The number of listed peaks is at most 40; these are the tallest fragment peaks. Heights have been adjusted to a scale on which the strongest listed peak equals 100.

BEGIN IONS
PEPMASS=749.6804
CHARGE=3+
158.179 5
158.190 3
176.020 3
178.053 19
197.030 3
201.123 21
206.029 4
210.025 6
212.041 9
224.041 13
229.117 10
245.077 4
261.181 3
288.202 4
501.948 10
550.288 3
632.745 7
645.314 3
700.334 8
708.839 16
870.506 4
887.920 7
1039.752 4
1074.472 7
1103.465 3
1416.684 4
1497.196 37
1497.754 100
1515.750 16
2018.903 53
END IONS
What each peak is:
1497.754 → y12-H2O
2018.903 → y16
201.123 → a2
708.839 → y11++
1515.750 → y12
229.117 → b2
700.334 → y11-NH3++
887.920 → y14++
1074.472 → y17++
288.202 → y2
1416.684 → y11
870.506 → y7
245.077 → internal ED
Proposed peptides:
- VEDEMQVQEC[Carbamidomethyl]EPEKVEIR	fairly high
Molecular formula: C92H151N25O36S2
Precursor mass error: -0.1 ppm
Matched intensity: 65%
Backbone bonds with an ion: 7 of 17
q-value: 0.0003
Order taken from the database: D3-E4, M5-Q6, Q8-E11, P12-E16, I17-R18

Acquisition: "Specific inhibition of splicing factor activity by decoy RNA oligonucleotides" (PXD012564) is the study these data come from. Organism(s): Homo sapiens. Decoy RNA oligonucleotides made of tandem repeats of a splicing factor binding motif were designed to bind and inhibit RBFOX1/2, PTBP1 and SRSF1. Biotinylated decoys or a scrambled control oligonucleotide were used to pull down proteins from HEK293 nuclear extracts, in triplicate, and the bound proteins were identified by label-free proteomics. Recorded for this sample: strain: HEK293; material: nuclear extract; extract: biotinylated RNA oligonucleotide pull-down. The sample was digested using trypsin. The peptides were measured on Q Exactive. The peak lists were processed by MaxQuant, which moves fragments of known charge to their 1+ m/z.